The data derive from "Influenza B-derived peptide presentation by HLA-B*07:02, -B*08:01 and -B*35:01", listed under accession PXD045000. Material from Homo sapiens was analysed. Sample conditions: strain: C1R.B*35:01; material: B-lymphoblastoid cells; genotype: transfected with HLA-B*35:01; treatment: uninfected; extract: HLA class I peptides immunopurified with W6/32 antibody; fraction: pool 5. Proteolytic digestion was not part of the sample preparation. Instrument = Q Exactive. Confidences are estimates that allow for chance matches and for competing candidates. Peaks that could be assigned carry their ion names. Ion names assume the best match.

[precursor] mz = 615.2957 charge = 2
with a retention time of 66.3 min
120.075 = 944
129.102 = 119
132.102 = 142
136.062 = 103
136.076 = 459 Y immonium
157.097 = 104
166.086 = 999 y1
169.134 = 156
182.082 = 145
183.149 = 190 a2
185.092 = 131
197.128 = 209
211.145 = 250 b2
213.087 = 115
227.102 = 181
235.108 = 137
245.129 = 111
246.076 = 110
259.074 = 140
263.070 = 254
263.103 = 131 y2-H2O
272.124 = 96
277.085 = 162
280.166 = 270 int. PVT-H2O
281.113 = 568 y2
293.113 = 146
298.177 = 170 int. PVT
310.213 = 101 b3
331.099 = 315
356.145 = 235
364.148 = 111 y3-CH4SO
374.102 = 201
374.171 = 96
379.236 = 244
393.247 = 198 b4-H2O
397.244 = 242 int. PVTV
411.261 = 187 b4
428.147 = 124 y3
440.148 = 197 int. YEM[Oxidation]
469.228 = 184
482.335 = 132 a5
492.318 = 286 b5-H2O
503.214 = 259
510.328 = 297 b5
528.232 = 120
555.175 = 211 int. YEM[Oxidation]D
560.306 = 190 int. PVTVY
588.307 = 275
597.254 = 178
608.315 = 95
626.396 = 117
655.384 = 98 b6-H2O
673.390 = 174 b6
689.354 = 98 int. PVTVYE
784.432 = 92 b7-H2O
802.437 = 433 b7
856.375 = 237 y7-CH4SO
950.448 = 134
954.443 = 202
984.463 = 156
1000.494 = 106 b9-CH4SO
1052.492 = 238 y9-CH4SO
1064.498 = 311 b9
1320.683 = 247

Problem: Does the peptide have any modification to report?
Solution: Yes, as follows: oxidation on M8.

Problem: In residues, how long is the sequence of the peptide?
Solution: Its length is 10 residues.

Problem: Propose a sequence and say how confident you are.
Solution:
1. LPVTVYEM[Oxidation]DF: 99%

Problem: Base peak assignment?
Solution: The m/z 166.086 peak is y1, meaning the last residue (F), charge 1+.